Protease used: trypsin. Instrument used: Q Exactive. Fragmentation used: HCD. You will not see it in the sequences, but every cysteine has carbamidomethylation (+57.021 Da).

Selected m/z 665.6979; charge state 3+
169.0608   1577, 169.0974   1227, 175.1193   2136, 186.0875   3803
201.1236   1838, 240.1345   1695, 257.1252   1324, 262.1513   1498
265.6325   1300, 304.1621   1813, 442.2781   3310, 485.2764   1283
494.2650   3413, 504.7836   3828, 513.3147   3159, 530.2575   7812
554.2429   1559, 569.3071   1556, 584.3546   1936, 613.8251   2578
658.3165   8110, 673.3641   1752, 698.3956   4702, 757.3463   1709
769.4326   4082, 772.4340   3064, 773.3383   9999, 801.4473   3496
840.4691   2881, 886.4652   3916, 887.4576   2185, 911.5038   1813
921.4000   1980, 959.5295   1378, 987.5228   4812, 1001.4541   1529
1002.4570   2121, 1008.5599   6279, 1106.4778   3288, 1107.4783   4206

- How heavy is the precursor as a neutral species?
  Computed: 1994.072 Da. Method: (m/z − 1.00728) × 3.

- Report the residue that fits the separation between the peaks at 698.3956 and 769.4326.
  Spacing 71.0370 -> alanine (A), residue mass 71.0371.

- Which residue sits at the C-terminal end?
  Arginine, R.

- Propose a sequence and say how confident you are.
  RGTAVTSVNTPAAANAAPVAR
Confidence: 0.99

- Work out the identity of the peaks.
  169.0974 int PA; 175.1193 y1; 186.0875 int AN; 201.1236 int VT; 240.1345 int PAA; 257.1252 int AAN; 442.2781 y4; 494.2650 b10++; 504.7836 y11++; 513.3147 y5; 569.3071 b6-NH3; 584.3546 y6; 613.8251 b13++; 673.3641 b7; 698.3956 y7; 769.4326 y8; 772.4340 b8; 840.4691 y9; 911.5038 y10; 959.5295 a10; 987.5228 b10; 1008.5599 y11

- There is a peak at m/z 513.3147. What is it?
  Peak at m/z 513.3147, assigned y5: the last 5 residues (APVAR), charge 1+.

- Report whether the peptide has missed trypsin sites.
  1: after R1.